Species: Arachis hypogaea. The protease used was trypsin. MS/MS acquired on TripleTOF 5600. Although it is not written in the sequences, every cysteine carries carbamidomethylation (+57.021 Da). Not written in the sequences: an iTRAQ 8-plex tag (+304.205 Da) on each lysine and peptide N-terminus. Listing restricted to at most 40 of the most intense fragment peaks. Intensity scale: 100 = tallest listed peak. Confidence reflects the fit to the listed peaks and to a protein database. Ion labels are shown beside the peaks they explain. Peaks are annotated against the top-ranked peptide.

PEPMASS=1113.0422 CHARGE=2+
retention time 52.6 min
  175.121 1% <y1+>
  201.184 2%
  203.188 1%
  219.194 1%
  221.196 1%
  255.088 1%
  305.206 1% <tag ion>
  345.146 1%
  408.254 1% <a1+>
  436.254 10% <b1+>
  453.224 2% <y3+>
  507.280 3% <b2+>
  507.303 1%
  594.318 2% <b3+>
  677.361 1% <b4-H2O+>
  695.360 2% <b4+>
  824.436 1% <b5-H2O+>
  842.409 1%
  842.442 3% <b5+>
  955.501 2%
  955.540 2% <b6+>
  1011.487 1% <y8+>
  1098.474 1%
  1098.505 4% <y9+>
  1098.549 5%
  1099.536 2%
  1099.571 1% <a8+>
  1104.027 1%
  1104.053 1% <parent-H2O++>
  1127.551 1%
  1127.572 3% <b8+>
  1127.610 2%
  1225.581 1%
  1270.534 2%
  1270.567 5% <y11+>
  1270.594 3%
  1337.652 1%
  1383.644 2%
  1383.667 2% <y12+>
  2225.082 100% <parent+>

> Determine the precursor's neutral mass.
Applying (m/z − 1.00728) × 2 yields 2224.070 Da.

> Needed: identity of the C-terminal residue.
Arginine (R).

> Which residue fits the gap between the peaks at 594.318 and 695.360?
The residue matching the gap of 101.042 is threonine (T), residue mass 101.048.

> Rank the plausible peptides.
1. MASTFIGN[Deamidated]STSIQEMFR (0.98)

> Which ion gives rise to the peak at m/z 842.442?
The peak at m/z 842.442 is the ion b5+, which here means the first 5 residues (MASTF), charge 1+.

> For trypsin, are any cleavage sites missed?
No.

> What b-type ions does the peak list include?
b1, b2, b3, b4, b5, b6 and b8.